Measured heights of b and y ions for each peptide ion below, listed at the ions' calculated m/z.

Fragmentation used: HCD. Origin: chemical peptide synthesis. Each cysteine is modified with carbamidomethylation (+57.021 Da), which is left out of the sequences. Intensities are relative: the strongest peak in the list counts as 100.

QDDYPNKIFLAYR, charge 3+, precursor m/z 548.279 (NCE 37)
175.119:21 = y1
244.093:3 = b2
338.182:9 = y2
359.120:5 = b3
409.219:33 = y3
455.779:3 = y7++
512.801:3 = y8++
522.183:1 = b4
522.303:44 = y4
561.327:8 = y9++
642.859:2 = y10++
669.372:100 = y5
782.456:39 = y6
910.551:11 = y7
1024.594:8 = y8
1121.647:5 = y9

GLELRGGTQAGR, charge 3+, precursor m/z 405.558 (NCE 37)
171.113:28 = b2
175.119:38 = y1
216.122:1 = y4++
232.140:15 = y2
300.155:2 = b3
303.178:32 = y3
392.719:1 = b8++
401.718:14 = y8++
431.236:15 = y4
458.260:86 = y9++
492.267:3 = b10++
522.781:100 = y10++
532.284:7 = y5
589.305:12 = y6
646.327:60 = y7
683.383:2 = b7

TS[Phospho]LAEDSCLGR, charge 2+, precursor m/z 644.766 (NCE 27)
175.119:3 = y1
232.140:20 = y2
269.053:7 = b2
345.224:8 = y3
382.137:4 = b3
453.174:6 = b4
454.201:2 = y8++
505.255:13 = y4
592.287:34 = y5
707.314:62 = y6
836.357:93 = y7
907.394:100 = y8
1020.478:12 = y9

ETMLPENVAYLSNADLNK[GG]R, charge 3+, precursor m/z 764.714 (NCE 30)
175.119:9 = y1
231.098:27 = b2
362.138:42 = b3
415.728:2 = y6++
417.257:5 = y2
472.749:2 = y7++
475.222:8 = b4
516.265:5 = y8++
531.300:15 = y3
572.807:4 = y9++
644.384:28 = y4
654.339:3 = y10++
689.857:3 = y11++
739.392:2 = y12++
759.411:42 = y5
796.413:7 = y13++
815.360:3 = b7
830.448:23 = y6
860.934:3 = y14++
909.461:100 = y15++
914.429:2 = b8
944.491:37 = y7
966.003:13 = y16++
985.466:5 = b9
1031.523:88 = y8
1059.512:3 = b18++
1144.607:47 = y9
1148.529:1 = b10
1307.670:39 = y10
1378.707:34 = y11
1477.776:5 = y12
1591.819:2 = y13

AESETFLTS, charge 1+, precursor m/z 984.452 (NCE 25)
201.087:14 = b2
207.098:12 = y2
288.119:10 = b3
320.182:6 = y3
417.162:15 = b4
467.250:14 = y4
518.209:59 = b5
568.298:15 = y5
665.278:100 = b6
697.340:5 = y6
778.362:93 = b7
784.372:6 = y7
879.409:59 = b8

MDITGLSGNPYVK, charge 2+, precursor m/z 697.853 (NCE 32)
147.113:14 = y1
246.181:11 = y2
247.075:100 = b2
360.159:23 = b3
409.245:4 = y3
461.206:13 = b4
506.297:65 = y4
518.228:11 = b5
620.340:6 = y5
631.312:3 = b6
677.362:29 = y6
764.394:72 = y7
877.478:21 = y8
934.499:80 = y9
1035.547:75 = y10
1148.631:8 = y11
1263.658:6 = y12

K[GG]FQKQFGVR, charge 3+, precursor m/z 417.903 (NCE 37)
175.119:100 = y1
274.187:11 = y2
331.209:71 = y3
367.719:6 = y6++
390.214:6 = b2
461.251:34 = b6++
478.277:100 = y4
505.283:12 = y8++
518.272:8 = b3
606.336:57 = y5
646.367:6 = b4
734.431:34 = y6
862.489:18 = y7
1009.558:15 = y8

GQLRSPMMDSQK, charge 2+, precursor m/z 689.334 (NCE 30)
147.113:37 = y1
186.087:18 = b2
275.171:13 = y2
299.171:2 = b3
362.203:52 = y3
455.272:15 = b4
477.230:16 = y4
508.736:14 = b9++
542.305:11 = b5
552.252:10 = b10++
596.794:9 = y10++
608.271:9 = y5
616.282:3 = b11++
770.398:29 = b7
836.364:9 = y7
901.438:28 = b8
923.396:12 = y8
1016.465:100 = b9
1103.497:40 = b10
1192.581:4 = y10
1231.556:34 = b11

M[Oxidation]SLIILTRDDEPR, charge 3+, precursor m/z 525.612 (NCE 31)
175.119:7 = y1
235.075:26 = b2
272.172:61 = y2
348.159:18 = b3
394.188:1 = y6++
401.214:14 = y3
444.712:11 = y7++
461.243:2 = b4
501.254:42 = y8++
516.241:6 = y4
557.796:100 = y9++
574.327:1 = b5
614.338:99 = y10++
631.268:2 = y5
670.880:55 = y11++
714.396:43 = y12++

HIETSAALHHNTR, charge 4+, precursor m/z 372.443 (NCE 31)
175.119:11 = y1
251.150:68 = b2
264.138:25 = y4++
276.167:9 = y2
283.488:1 = y7+++
332.667:74 = y5++
380.193:15 = b3
389.209:16 = y6++
390.210:34 = y3
424.728:27 = y7++
460.246:21 = y8++
481.241:11 = b4
503.762:6 = y9++
527.268:100 = y4
568.273:6 = b5
639.310:2 = b6
664.327:35 = y5
777.411:7 = y6
848.449:3 = y7

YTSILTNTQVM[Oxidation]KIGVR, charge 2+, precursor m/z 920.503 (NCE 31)
175.119:37 = y1
265.118:40 = b2
331.209:73 = y3
352.150:37 = b3
444.293:31 = y4
465.234:21 = b4
572.388:25 = y5
578.318:8 = b5
581.324:10 = y10++
631.848:35 = y11++
679.366:10 = b6
688.390:31 = y12++
719.423:25 = y6
744.932:8 = y13++
788.448:27 = y14++
818.492:21 = y7
833.448:4 = b15++
838.972:4 = y15++
894.457:4 = b8
946.550:27 = y8
1047.598:33 = y9
1121.584:4 = b10
1161.641:54 = y10
1262.688:100 = y11
1375.773:60 = y12
1488.857:8 = y13
1575.889:10 = y14

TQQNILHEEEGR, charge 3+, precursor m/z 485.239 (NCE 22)
230.114:34 = b2
232.140:3 = y2
358.172:2 = b3
378.667:6 = y6++
418.225:2 = b7++
435.209:8 = y7++
490.226:2 = y4
491.751:4 = y8++
548.773:19 = y9++
585.299:2 = b5
612.802:100 = y10++
619.268:5 = y5
676.831:5 = y11++
756.327:4 = y6
869.411:2 = y7